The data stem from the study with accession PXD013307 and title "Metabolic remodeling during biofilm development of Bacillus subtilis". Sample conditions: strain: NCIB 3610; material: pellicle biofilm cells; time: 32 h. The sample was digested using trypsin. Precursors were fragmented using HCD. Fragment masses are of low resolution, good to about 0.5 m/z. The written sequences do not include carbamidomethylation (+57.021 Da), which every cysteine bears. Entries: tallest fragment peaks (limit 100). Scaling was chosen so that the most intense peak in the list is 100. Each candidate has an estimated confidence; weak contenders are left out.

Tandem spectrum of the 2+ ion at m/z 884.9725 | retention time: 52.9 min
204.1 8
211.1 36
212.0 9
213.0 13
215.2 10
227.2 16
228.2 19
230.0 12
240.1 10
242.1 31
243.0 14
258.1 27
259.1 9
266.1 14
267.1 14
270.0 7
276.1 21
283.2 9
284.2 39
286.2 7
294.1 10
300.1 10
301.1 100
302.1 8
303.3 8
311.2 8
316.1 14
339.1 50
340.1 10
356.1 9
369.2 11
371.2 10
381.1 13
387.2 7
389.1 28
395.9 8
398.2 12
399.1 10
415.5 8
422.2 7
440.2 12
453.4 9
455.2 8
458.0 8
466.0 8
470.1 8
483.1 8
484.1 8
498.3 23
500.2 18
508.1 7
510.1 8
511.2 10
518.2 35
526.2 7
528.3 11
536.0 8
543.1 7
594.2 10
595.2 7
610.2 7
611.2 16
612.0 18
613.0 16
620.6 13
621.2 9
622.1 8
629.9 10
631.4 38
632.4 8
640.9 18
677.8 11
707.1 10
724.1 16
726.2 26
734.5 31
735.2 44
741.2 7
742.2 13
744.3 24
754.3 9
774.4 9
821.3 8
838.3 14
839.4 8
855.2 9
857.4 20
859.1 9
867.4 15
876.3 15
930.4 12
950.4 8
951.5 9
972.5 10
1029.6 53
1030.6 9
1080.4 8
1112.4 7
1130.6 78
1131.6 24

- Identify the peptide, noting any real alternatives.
  NGEPIQTGDLLLEIEK (prob. 0.99)

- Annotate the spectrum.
  b_3 = 301.1 | y_10 = 1130.6 | y_9 = 1029.6 | y_13²⁺ = 735.2 | b_3-NH3 = 284.2 | y_5 = 631.4 | y_4 = 518.2 | y_3 = 389.1 | y_2-H2O = 258.1 | y_10+i = 1131.6 | y_6 = 744.3 | y_2 = 276.1 | y_7 = 857.4 | y_4-H2O = 500.2 | b_4-NH3 = 381.1 | b_4 = 398.2 | y_8 = 972.5 | b_5 = 511.2 | y_3-H2O = 371.2 | y_11²⁺ = 629.9 | y_9+i = 1030.6 | b_6-H2O = 621.2 | y_5+i = 632.4 | a_5 = 483.1